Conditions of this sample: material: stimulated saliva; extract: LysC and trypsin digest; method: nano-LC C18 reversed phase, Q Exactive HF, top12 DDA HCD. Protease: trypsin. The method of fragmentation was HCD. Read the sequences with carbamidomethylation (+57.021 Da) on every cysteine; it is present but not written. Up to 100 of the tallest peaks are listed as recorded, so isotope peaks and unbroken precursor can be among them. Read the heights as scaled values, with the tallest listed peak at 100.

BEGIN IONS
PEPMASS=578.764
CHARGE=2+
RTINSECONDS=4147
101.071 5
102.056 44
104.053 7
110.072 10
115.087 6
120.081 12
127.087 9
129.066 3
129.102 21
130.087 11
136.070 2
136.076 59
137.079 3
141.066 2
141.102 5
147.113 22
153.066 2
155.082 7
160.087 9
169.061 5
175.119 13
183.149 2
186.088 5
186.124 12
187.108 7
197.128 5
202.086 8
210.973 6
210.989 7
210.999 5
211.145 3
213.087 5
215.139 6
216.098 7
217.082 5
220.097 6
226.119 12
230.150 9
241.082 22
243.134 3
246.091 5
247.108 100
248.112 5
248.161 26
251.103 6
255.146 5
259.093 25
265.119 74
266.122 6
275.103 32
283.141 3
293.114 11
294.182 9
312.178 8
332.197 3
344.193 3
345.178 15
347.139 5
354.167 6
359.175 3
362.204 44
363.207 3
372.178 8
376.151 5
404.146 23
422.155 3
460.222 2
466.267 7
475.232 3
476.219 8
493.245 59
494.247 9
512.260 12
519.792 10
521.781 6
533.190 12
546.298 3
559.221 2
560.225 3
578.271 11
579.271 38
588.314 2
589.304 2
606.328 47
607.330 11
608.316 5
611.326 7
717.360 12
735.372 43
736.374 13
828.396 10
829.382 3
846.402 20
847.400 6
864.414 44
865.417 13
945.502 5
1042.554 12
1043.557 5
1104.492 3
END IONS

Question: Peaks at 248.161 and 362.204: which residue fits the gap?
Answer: Observed difference: 114.043. Matching residue: asparagine (N). Residue mass: 114.043.

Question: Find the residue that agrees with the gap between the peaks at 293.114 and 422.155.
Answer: Here the gap is 129.041, a match for glutamine (Q) with deamidation with its residue mass of 129.043.

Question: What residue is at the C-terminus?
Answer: Lysine (K).

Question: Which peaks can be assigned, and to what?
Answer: 147.113 y(1) +K, 248.161 y(2) +T, 362.204 y(3) +N, 493.245 y(4) +M, 606.328 y(5) +L, 735.372 y(6) +E, 864.414 y(7) +Q[+0.9840], 293.114 b(2) +EY, 422.155 b(3) +Q[+0.9840], 129.102 y(1)-H2O, 130.087 y(1)-NH3, 230.150 y(2)-H2O, 344.193 y(3)-H2O, 345.178 y(3)-NH3, 475.232 y(4)-H2O, 476.219 y(4)-NH3, 588.314 y(5)-H2O, 589.304 y(5)-NH3, 717.360 y(6)-H2O, 846.402 y(7)-H2O, 275.103 b(2)-H2O, 404.146 b(3)-H2O, 533.190 b(4)-H2O, 102.056 a(1), 265.119 a(2), 215.139 int(EL-CO), 216.098 int(NT), 241.082 int(Q[+0.9840]E-H2O), 243.134 int(EL), 246.091 int(MN), 259.093 int(Q[+0.9840]E), 347.139 int(MNT), 354.167 int(Q[+0.9840]EL-H2O), 359.175 int(LMN), 372.178 int(Q[+0.9840]EL), 460.222 int(LMNT), 104.053 immonium M, 136.076 immonium Y, 137.079 immonium Y 13C, 266.122 a(2) 13C, 363.207 y(3) 13C, 494.247 y(4) 13C, 607.330 y(5) 13C, 736.374 y(6) 13C, 847.400 y(7)-H2O 13C, 865.417 y(7) 13C

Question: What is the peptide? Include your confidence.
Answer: EYQ[+0.9840]ELMNTK (prob. 0.99)

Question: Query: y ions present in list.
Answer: y1, y2, y3, y4, y5, y6 and y7.